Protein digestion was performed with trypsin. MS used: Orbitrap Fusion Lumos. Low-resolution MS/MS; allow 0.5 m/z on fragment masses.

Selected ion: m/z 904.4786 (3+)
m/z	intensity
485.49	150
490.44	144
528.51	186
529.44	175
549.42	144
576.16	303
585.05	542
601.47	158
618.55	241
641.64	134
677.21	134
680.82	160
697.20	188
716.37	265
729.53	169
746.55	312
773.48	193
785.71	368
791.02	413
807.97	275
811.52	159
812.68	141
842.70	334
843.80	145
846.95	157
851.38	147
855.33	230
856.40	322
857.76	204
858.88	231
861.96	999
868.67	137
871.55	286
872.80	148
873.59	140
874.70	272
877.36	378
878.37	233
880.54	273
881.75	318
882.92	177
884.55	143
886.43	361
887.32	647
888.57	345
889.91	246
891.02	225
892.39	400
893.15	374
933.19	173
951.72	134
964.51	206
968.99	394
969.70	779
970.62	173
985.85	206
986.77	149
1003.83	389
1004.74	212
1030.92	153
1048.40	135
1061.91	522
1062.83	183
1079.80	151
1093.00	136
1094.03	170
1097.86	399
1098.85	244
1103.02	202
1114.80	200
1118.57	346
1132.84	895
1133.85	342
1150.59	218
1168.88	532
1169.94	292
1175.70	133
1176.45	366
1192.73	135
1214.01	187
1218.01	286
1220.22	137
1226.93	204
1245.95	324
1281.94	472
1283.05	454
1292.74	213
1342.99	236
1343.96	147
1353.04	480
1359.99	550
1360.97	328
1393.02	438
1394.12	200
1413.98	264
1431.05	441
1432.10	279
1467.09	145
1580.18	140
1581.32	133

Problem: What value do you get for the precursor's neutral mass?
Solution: 2710.414 Da, which is the difference m/z − 1.00728 multiplied by 3.

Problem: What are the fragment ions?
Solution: 490.44: y4 | 618.55: y5 | 874.70: y7 | 1003.83: y8 | 1132.84: y9 | 1245.95: y10 | 1359.99: y11 | 680.82: y11++ | 1431.05: y12 | 716.37: y12++ | 964.51: y17++ | 1093.00: y19++ | 1214.01: y21++ | 861.96: y22+++ | 528.51: b4 | 785.71: b6 | 969.70: b8 | 485.49: b8++ | 1097.86: b9 | 1168.88: b10 | 585.05: b10++ | 1281.94: b11 | 641.64: b11++ | 1353.04: b12 | 677.21: b12++ | 1467.09: b13 | 1580.18: b14 | 855.33: b15++ | 1176.45: b20++ | 1226.93: b21++ | 857.76: y7-NH3 | 1114.80: y9-H2O | 1342.99: y11-NH3 | 1413.98: y12-NH3 | 951.72: b8-H2O | 1079.80: b9-H2O | 1103.02: b19-H2O++ | 1218.01: b21-H2O++ | 970.62: b8 isotope | 1004.74: y8 isotope | 1098.85: b9 isotope | 1133.85: y9 isotope | 1169.94: b10 isotope | 1283.05: b11 isotope | 1343.96: y11-NH3 isotope | 1360.97: y11 isotope | 1432.10: y12 isotope | 1581.32: b14 isotope

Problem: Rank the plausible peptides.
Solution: ERIEQELAQALANLEEQKQETLK
How sure: 99%
Close rivals: none close

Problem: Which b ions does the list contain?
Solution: b4, b6, b8, b9, b10, b11, b12, b13, b14, b15, b20 and b21.

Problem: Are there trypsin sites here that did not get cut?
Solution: The enzyme failed to cut after R2 and K18, giving a count of 2.

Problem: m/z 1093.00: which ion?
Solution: The peak at m/z 1093.00 is assigned to y19++, which represents the last 19 residues (QELAQALANLEEQKQETLK), charge 2+.